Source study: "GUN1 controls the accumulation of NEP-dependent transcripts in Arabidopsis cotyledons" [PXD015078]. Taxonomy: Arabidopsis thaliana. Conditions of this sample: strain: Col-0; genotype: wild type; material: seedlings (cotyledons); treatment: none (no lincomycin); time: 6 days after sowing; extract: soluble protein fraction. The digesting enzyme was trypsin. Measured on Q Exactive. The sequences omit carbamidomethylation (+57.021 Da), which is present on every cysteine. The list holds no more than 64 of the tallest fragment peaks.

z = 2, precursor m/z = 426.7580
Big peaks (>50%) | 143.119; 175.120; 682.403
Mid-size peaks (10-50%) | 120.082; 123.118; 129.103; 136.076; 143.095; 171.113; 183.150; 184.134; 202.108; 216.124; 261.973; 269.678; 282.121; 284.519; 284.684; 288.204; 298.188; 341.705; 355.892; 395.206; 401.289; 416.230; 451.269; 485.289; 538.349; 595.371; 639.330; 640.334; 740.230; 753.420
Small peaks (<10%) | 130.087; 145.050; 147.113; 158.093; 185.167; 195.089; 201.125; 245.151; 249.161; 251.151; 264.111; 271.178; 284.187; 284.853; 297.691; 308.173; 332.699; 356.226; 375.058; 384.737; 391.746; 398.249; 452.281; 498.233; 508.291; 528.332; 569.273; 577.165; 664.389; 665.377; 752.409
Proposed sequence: KEGHLIR, 98%
Modifications: none
Intensity explained: 21%
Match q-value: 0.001
Protein match: (thale cress) hypothetical protein (AT9943_LOCUS6509, A0A7G2EBQ4)
Precursor neutral mass: 851.501 Da
Assignments:
- 175.12: y1
- 288.20: y2
- 401.29: y3
- 538.35: y4
- 269.68: y4 2+
- 595.37: y5
- 298.19: y5 2+
- 158.09: y1-NH3
- 271.18: y2-NH3
- 308.17: int. GHL